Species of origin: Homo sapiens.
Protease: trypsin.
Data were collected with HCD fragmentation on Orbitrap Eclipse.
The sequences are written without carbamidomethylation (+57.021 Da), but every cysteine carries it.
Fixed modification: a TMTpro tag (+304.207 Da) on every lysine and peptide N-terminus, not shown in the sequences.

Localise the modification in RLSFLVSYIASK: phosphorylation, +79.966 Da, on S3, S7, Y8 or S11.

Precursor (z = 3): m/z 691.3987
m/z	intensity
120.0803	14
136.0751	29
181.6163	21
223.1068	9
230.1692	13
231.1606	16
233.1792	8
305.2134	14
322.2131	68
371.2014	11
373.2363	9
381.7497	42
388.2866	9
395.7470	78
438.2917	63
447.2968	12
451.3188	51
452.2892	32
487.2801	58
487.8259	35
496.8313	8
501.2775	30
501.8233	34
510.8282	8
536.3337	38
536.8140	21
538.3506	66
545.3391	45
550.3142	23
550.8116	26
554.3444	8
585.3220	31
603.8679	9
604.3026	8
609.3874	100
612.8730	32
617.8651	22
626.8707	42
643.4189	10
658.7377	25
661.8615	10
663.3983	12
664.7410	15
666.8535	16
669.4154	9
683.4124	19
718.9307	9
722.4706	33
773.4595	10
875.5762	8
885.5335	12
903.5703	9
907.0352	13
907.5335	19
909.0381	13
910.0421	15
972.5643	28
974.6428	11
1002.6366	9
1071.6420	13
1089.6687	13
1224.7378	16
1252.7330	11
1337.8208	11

The evidence from b5(2+) at 501.2775, b6(2+) at 550.8116 and y6 at 972.5643 fits S3 and not S7. Fits S3, not Y8: b5(2+) at 501.2775, b6(2+) at 550.8116 and y6 at 972.5643. A fit to y2 at 538.3506, y3 at 609.3874 and y4 at 722.4706 is obtained with S3 and not with S11. Modified at S3: RLS[Phospho]FLVSYIASK.

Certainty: almost certain
Explained peaks: F immonium at 120.08, Y immonium at 136.08, b1(2+) at 231.16, intact tag at 305.21, b3-H3PO4(2+) at 322.21, b3(2+) at 371.20, b4-H3PO4(2+) at 395.75, y1 at 451.32, b5-H3PO4(2+) at 452.29, b5(2+) at 501.28, b6-H3PO4(2+) at 501.82, y2 at 538.35, b7-H3PO4(2+) at 545.34, b6(2+) at 550.81, b7-H2O(2+) at 585.32, y3 at 609.39, b8-H3PO4(2+) at 626.87, b3-H3PO4 at 643.42, p-H3PO4(3+) at 658.74, b8-H2O(2+) at 666.85, b9-H3PO4(2+) at 683.41, b10-H3PO4(2+) at 718.93, y4 at 722.47, y5 at 885.53, b5-H3PO4 at 903.57, y6 at 972.56, b6-H3PO4 at 1002.64, y7 at 1071.64, b7-H3PO4 at 1089.67, b8-H3PO4 at 1252.73